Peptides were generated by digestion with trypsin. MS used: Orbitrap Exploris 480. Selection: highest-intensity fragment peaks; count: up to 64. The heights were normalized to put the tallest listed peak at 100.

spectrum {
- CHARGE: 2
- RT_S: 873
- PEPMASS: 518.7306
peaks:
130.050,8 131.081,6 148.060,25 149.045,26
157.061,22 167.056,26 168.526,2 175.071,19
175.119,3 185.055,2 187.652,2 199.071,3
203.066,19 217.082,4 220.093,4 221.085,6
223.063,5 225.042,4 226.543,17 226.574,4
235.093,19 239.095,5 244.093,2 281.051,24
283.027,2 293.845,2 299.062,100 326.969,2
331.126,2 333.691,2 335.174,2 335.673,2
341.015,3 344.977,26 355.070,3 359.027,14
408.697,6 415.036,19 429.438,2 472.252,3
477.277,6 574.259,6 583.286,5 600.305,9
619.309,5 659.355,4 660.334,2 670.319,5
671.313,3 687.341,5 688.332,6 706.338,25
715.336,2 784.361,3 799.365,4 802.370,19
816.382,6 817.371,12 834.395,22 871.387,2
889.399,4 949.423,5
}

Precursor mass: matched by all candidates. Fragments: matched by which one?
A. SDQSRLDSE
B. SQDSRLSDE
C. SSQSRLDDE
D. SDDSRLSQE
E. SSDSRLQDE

Result: A, SDQSRLDSE.

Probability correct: 0.99
Peak labels: 148.060 [y(1)]; 235.093 [y(2)]; 619.309 [y(5)]; 706.338 [y(6)]; 834.395 [y(7)]; 949.423 [y(8)]; 203.066 [b(2)]; 331.126 [b(3)]; 574.259 [b(5)]; 687.341 [b(6)]; 802.370 [b(7)]; 889.399 [b(8)]; 130.050 [y(1)-18]; 217.082 [y(2)-18]; 688.332 [y(6)-18]; 816.382 [y(7)-18]; 817.371 [y(7)-17]; 408.697 [y(7)-18(2+)]; 185.055 [b(2)-18]; 670.319 [b(6)-17]; 335.174 [b(6)-18(2+)]; 784.361 [b(7)-18]; 871.387 [b(8)-18]; 175.071 [a(2)]; 472.252 [internal SRLD]